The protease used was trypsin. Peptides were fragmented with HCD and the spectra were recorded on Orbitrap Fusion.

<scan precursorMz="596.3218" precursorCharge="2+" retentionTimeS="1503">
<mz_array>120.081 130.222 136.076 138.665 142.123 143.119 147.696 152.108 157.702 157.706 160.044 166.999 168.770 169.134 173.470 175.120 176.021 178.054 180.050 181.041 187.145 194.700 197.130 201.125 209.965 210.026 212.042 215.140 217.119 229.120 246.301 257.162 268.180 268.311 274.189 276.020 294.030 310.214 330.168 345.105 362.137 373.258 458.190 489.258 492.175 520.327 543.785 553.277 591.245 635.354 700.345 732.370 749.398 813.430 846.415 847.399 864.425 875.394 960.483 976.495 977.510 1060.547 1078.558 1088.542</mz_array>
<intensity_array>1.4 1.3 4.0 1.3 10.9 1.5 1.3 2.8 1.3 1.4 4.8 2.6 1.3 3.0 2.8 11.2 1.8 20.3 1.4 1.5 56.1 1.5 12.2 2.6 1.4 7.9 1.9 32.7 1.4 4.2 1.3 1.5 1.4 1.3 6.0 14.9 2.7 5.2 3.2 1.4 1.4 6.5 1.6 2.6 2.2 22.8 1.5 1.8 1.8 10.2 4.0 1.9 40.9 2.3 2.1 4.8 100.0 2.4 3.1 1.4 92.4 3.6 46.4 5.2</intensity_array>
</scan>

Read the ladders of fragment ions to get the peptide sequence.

At charge 2+, a precursor m/z of 596.3218 gives a neutral mass of 1190.629 Da.

y series, read from the C-terminus, beginning at water plus a proton (19.018):
y1 175.120: +156.102 = R
y2 274.189: +99.069 = V
y3 373.258: +99.069 = V
y4 520.327: +147.069 = F
y5 635.354: +115.027 = D
y6 749.398: +114.044 = N
y7 864.425: +115.027 = D
y8 977.510: +113.085 = L/I
y9 1078.558: +101.048 = T
Spacing between the final y ion and MH+: 113.08 = L/I

The sequence assigned to this spectrum is ITIDNDFVVR, and its computed mass is 1190.630 Da. The masses do not tell L from I, so that choice is not read from the ladders.

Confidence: secure, 99%
Assigned peaks: imm F (120.081), y1 (175.120), a2 (187.145), b2-H2O (197.130), ID-CO internal (201.125), b2 (215.140), ID internal (229.120), y2-NH3 (257.162), y2 (274.189), b3-H2O (310.214), TID internal (330.168), DND internal (345.105), y3 (373.258), IDND internal (458.190), y8²⁺ (489.258), DNDF internal (492.175), y4 (520.327), y5 (635.354), y6-NH3 (732.370), y6 (749.398), y7-H2O (846.415), y7-NH3 (847.399), y7 (864.425), y8-NH3 (960.483), y8 (977.510), y9-H2O (1060.547), y9 (1078.558)